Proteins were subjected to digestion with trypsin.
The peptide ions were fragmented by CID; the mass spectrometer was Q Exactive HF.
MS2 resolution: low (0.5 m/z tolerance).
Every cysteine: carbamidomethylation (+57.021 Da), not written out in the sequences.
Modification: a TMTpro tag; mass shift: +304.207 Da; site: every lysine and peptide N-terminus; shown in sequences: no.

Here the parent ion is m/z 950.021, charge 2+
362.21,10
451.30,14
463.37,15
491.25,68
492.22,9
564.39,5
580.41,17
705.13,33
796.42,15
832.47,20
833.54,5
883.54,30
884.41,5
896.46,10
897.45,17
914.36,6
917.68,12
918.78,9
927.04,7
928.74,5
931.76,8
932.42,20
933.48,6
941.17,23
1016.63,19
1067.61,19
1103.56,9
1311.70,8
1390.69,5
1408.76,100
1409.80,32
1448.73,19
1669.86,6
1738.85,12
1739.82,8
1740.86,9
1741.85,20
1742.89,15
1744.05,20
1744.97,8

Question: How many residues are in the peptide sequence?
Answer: The peptide has 12 residues.

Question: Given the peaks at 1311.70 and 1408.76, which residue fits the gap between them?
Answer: With a residue mass of 97.05, proline (P) matches the gap of 97.06.

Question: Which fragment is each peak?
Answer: 451.30 y1 +K; 580.41 y2 +E; 796.42 y4 +SE; 883.54 y5 +S; 1067.61 y7 +LA; 1311.70 y9 +PF; 1408.76 y10 +P; 705.13 y10^2; 362.21 b1 +G; 491.25 b2 +E; 832.47 b5 +PPF; 1016.63 b7 +LA; 1103.56 b8 +S; 1448.73 b11 +SEE; 1390.69 y10-H2O; 463.37 a2; 941.17 parent-H2O^2; 492.22 b2 13C; 833.54 b5 13C; 884.41 y5 13C; 1409.80 y10 13C

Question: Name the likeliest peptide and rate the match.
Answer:
  GEPPFLASSEEK [0.99]

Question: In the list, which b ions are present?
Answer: b1, b2, b5, b7, b8 and b11.